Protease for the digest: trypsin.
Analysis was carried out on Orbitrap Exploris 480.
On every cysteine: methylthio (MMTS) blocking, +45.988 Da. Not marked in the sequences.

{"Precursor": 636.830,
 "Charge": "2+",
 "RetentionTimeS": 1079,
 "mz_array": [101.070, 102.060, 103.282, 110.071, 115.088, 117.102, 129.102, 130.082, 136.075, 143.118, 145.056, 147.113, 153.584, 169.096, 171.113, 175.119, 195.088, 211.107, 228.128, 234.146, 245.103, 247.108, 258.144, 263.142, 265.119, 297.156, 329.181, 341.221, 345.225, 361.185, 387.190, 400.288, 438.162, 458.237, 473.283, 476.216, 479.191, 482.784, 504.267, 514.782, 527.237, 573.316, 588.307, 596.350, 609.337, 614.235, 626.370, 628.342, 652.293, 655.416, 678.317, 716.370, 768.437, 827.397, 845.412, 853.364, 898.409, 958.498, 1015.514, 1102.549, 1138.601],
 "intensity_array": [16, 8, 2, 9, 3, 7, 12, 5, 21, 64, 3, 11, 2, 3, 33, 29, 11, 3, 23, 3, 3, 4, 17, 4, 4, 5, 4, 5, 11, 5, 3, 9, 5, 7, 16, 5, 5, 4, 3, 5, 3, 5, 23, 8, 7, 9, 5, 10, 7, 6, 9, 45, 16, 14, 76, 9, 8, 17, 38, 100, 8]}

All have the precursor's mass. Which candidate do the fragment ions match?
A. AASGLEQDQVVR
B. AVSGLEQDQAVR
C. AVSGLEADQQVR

Select B (AVSGLEQDQAVR). Count of matched b and y ions: 1 for A, 11 for B and 9 for C.

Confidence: confident
Labelled peaks: {"175.119": "y1", "345.225": "y3", "473.283": "y4", "588.307": "y5", "716.370": "y6", "845.412": "y7", "958.498": "y8", "1015.514": "y9", "1102.549": "y10", "171.113": "b2", "258.144": "b3", "827.397": "y7-18", "297.156": "b4-18", "143.118": "a2", "387.190": "SGLE internal", "101.070": "Q immonium"}